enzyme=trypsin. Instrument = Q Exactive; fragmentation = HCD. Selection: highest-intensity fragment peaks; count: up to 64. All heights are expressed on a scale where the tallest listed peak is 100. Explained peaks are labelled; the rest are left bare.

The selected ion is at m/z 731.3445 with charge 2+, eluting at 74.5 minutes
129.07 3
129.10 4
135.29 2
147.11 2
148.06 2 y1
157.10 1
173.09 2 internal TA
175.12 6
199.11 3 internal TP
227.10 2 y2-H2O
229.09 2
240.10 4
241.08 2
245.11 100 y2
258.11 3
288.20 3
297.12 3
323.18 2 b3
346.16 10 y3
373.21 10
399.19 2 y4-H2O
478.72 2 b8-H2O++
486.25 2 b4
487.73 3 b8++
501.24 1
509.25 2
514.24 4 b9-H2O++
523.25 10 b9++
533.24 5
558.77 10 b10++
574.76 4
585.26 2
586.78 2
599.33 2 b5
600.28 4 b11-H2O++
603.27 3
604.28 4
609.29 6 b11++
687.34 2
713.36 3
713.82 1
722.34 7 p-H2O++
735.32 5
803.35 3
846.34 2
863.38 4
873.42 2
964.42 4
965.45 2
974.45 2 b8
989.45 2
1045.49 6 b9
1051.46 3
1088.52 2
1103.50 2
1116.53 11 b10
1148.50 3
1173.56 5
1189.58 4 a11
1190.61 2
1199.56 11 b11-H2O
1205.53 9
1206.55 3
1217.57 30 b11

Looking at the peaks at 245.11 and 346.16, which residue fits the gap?
For a gap of 101.05, the match is threonine (T), with residue mass 101.05.

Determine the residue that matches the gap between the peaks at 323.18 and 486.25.
A residue mass of 163.06, that of tyrosine (Y), matches the observed gap of 163.07.

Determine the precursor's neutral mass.
1460.674 Da. Working: subtract the proton mass 1.00728 from the m/z, then multiply by 2.

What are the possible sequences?
1. KGHYLNC(cam)TAATPE, probability 99%

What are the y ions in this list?
y1, y2 and y3.